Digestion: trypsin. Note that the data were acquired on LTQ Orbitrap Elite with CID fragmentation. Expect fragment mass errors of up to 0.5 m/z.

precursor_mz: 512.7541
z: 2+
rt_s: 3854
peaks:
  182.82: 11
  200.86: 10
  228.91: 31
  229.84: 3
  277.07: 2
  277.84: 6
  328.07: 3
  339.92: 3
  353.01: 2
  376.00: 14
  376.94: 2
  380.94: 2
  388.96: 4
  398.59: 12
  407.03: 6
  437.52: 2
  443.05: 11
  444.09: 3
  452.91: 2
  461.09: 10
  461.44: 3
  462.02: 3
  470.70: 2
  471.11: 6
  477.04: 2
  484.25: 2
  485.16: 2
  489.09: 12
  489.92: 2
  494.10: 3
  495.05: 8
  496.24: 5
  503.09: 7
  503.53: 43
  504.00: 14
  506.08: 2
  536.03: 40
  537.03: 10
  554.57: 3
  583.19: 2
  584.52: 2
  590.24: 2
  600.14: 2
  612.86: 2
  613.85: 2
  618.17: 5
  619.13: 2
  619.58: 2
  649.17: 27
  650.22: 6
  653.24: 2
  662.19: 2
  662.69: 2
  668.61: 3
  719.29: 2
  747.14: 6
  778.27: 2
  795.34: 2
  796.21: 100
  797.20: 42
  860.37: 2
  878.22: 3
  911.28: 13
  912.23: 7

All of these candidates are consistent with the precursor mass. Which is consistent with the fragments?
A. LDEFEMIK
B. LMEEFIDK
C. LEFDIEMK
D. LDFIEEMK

Option D, LDFIEEMK.

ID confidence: secure, 99%
Fragment ions:
mz,ion
200.86,a2+
228.91,b2+
277.84,y2+
376.00,b3+
376.94,b3+ 13C
388.96,y3-H2O+
398.59,y6++
407.03,y3+
461.09,a4+
471.11,b4-H2O+
489.09,b4+
489.92,b4+ 13C
503.53,precursor-H2O++
536.03,y4+
537.03,y4+ 13C
600.14,b5-H2O+
618.17,b5+
619.13,b5+ 13C
649.17,y5+
650.22,y5+ 13C
747.14,b6+
796.21,y6+
797.20,y6+ 13C
878.22,b7+
911.28,y7+
912.23,y7+ 13C